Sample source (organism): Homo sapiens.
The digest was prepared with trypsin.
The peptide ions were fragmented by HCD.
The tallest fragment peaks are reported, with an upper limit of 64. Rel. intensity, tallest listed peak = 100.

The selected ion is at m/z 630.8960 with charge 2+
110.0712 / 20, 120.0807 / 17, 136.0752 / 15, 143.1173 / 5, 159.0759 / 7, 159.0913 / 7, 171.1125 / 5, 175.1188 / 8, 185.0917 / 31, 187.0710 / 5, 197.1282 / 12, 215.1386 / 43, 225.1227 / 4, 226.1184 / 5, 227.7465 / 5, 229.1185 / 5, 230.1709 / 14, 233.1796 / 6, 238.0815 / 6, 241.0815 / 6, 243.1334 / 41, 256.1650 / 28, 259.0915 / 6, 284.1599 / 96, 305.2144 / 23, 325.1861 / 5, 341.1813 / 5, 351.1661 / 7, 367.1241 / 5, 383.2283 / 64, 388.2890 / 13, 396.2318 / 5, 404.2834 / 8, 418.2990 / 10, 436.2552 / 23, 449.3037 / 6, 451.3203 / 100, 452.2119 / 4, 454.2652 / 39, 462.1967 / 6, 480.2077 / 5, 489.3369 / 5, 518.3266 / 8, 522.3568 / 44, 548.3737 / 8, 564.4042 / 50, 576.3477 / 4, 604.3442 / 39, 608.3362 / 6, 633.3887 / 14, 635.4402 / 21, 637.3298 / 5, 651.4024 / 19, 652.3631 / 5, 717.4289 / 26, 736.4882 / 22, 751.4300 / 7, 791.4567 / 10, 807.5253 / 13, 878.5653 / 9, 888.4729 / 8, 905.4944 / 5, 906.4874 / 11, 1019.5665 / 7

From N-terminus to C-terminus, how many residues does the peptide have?
The peptide has 10 residues.

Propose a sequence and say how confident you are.
[Acetyl]-AAVVAATALK[TMTpro] - very strong

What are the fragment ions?
y1 451.32; b3 284.16; b4 383.23; y2 564.40; b5 454.27; b2 185.09; a3 256.17; b5-H2O 436.26; intact tag 305.21; y4 736.49; y3 635.44; y5 807.53; y6 878.57; b7-H2O 608.34; internal-AV 171.11; internal-AV-CO 143.12

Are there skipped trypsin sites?
No missed cleavages.